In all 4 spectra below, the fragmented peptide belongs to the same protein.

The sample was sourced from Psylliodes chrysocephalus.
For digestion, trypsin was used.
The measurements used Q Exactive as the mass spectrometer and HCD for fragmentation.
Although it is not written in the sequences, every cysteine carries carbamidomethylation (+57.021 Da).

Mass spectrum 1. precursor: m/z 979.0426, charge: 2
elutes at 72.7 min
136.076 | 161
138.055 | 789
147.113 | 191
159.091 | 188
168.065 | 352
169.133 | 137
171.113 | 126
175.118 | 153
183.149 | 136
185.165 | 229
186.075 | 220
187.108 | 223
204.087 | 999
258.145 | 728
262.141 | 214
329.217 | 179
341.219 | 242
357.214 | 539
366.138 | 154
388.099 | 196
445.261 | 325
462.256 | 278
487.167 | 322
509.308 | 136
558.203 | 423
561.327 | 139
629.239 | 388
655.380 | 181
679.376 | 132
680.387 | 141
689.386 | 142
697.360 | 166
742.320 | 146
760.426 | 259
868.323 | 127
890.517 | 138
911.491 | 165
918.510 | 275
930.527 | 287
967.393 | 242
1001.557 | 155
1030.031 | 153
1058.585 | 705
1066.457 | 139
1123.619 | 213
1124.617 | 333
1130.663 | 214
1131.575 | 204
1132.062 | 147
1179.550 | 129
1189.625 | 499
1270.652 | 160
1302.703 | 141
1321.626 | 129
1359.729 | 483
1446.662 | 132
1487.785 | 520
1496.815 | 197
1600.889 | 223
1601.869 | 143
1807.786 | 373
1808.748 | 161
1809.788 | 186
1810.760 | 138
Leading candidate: SVAVLGAGLMGAGIAQVTVDK [99%]
Labelled peaks: 147.113 -> y1 | 187.108 -> b2 | 258.145 -> b3 | 262.141 -> y2 | 329.217 -> a4 | 341.219 -> AVLG internal | 357.214 -> b4 | 462.256 -> y4 | 509.308 -> b6-18 | 561.327 -> y5 | 655.380 -> b8 | 689.386 -> y6 | 760.426 -> y7 | 930.527 -> y9 | 1001.557 -> y10 | 1058.585 -> y11 | 1189.625 -> y12 | 1302.703 -> y13 | 1359.729 -> y14 | 1487.785 -> y16 | 1600.889 -> y17

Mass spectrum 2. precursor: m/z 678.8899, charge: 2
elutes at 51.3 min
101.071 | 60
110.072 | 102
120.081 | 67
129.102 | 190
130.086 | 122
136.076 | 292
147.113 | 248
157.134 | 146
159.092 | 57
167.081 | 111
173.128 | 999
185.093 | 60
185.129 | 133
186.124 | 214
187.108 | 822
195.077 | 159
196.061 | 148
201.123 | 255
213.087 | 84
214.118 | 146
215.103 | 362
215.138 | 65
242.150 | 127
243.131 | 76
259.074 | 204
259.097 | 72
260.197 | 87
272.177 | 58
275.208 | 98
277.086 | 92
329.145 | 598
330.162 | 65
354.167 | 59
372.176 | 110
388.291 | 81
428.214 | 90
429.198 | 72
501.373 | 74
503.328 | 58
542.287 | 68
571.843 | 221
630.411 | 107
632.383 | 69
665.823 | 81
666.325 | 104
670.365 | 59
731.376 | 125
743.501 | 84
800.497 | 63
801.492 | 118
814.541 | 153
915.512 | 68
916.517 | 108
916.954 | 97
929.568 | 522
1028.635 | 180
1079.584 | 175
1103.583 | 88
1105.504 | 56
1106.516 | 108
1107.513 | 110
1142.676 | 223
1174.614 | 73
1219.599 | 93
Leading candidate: DVNVDALEILKK [99%]
Labelled peaks: 129.102 -> y1-18 | 130.086 -> y1-17 | 147.113 -> y1 | 157.134 -> AL-28 internal | 185.129 -> AL internal | 186.124 -> VN-28 internal | 187.108 -> a2 | 214.118 -> VN internal | 215.103 -> b2 | 275.208 -> y2 | 329.145 -> b3 | 388.291 -> y3 | 428.214 -> b4 | 429.198 -> DALE internal | 501.373 -> y4 | 571.843 -> y10(2+) | 743.501 -> y6 | 814.541 -> y7 | 929.568 -> y8 | 1028.635 -> y9 | 1142.676 -> y10

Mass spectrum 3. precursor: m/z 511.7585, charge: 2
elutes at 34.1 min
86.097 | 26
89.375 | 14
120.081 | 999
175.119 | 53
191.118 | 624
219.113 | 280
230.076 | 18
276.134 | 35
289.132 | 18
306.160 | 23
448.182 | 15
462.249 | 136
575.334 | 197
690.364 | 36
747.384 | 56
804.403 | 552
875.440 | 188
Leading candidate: FAGGDLGVMR [99%]
Labelled peaks: 86.097 -> imm(L/I) | 120.081 -> imm(F) | 175.119 -> y1 | 191.118 -> a2 | 219.113 -> b2 | 230.076 -> GGD internal | 276.134 -> b3 | 289.132 -> y2-17 | 306.160 -> y2 | 448.182 -> b5 | 462.249 -> y4 | 575.334 -> y5 | 690.364 -> y6 | 747.384 -> y7 | 804.403 -> y8 | 875.440 -> y9

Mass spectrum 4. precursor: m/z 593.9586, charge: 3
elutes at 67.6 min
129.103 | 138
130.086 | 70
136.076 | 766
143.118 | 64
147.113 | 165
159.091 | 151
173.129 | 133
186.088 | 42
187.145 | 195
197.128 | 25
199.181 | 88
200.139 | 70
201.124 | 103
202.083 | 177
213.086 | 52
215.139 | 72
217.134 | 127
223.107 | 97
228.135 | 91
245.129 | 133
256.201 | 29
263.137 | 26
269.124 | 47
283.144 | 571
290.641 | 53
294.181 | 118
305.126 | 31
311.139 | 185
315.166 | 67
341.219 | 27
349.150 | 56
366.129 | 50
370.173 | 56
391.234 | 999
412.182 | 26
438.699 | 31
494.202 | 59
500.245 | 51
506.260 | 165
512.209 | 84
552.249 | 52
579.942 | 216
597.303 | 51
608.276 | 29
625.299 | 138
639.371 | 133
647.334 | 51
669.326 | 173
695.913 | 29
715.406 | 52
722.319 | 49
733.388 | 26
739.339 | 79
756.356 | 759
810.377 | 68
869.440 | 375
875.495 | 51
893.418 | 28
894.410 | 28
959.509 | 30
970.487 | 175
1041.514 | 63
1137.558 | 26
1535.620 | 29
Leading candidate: YFSNLNATLSYDPFK [99%]
Labelled peaks: 129.103 -> y1-18 | 130.086 -> y1-17 | 136.076 -> imm(Y) | 147.113 -> y1 | 173.129 -> LS-28 internal | 186.088 -> NA internal | 187.145 -> TL-28 internal | 197.128 -> TL-18 internal | 200.139 -> NL-28 internal | 201.124 -> LS internal | 202.083 -> SN internal | 213.086 -> DP internal | 215.139 -> TL internal | 217.134 -> PF-28 internal | 228.135 -> NL internal | 245.129 -> PF internal | 283.144 -> a2 | 294.181 -> y2 | 311.139 -> b2 | 315.166 -> SNL internal | 349.150 -> FSN internal | 366.129 -> SYD internal | 370.173 -> a3 | 391.234 -> y3 | 494.202 -> b4-18 | 506.260 -> y4 | 512.209 -> b4 | 597.303 -> a5 | 608.276 -> b5-17 | 625.299 -> b5 | 669.326 -> y5 | 722.319 -> b6-17 | 739.339 -> b6 | 756.356 -> y6 | 810.377 -> b7 | 869.440 -> y7 | 893.418 -> b8-18 | 970.487 -> y8 | 1137.558 -> y10-18

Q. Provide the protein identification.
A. Trifunctional enzyme subunit alpha, mitochondrial (PSYICH_LOCUS4018, A0A9P0CMP8).

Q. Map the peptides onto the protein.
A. SVAVLGAGLMGAGIAQVTVDK (358-378), YFSNLNATLSYDPFK (420-434), FAGGDLGVMR (606-615), DVNVDALEILKK (642-653).

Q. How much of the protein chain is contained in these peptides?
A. covered=58; length=758 residues; coverage=8%